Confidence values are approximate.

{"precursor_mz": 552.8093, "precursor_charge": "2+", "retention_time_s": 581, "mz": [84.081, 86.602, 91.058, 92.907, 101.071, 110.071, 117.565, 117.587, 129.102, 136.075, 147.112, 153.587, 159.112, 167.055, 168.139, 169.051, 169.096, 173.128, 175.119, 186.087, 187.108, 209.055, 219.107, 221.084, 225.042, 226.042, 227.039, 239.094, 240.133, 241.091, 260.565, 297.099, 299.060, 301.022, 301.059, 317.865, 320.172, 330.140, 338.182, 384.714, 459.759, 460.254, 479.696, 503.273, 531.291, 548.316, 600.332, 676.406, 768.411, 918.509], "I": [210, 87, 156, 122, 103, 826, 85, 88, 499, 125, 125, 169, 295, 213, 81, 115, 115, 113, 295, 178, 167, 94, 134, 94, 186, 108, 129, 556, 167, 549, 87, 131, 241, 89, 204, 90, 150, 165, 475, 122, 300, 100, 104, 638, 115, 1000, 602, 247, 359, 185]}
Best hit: VSGGQKPLYR 0.99
PTMs: none; Formula: C49H81N15O14; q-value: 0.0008; From protein: Csm6 6H domain-containing protein (NITMOv2_4618, A0A0K2GJ71); Position in protein: 186-195; Organism: Nitrospira moscoviensis; Neutral mass: 1103.604 Da
Peak annotations:
mz,ion
84.081,Imm-K-NH3
101.071,Imm-Q
136.075,Imm-Y
159.112,a2
169.096,b2-H2O
175.119,y1
187.108,b2
320.172,y2-H2O
330.140,int. SGGQ
338.182,y2
459.759,y8++
503.273,y9++
531.291,y4-NH3
548.316,y4
676.406,y5
918.509,y8

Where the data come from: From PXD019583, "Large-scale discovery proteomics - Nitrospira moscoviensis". Origin (species): Nitrospira moscoviensis. Sample conditions: run type: fraction series; strain: M-1; genome: NZ_CP011801.1; material: cells; medium: NOB mineral salts medium with nitrite; setting: membrane bioreactor, steady state; extract: soluble protein fraction, high pH reversed-phase fractionated; fraction: high pH fraction 3. Digest: trypsin. Analysis was carried out on Q Exactive.